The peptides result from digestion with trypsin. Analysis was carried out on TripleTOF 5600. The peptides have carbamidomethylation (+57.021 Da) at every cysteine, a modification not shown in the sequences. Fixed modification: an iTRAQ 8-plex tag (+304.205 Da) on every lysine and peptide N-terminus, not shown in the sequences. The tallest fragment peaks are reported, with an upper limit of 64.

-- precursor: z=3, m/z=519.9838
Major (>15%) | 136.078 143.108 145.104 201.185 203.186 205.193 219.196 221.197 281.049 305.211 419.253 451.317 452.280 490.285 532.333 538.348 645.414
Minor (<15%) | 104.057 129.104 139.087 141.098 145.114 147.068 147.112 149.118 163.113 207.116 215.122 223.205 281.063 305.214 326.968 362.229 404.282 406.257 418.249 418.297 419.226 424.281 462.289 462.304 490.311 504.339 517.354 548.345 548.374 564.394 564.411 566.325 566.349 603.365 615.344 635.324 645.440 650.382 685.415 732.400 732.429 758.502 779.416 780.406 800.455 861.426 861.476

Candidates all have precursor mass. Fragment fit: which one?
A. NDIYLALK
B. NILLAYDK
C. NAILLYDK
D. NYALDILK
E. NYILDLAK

The answer is NILLAYDK, option B.

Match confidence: fairly high, 95%
Fragment matches:
immonium Y: 136.078
tag ion: 305.211
b(1): 419.253
y(1): 451.317
a(2): 504.339
b(2): 532.333
y(2)-H2O: 548.345
y(2): 566.349
b(3): 645.414
b(4): 758.502
y(4): 800.455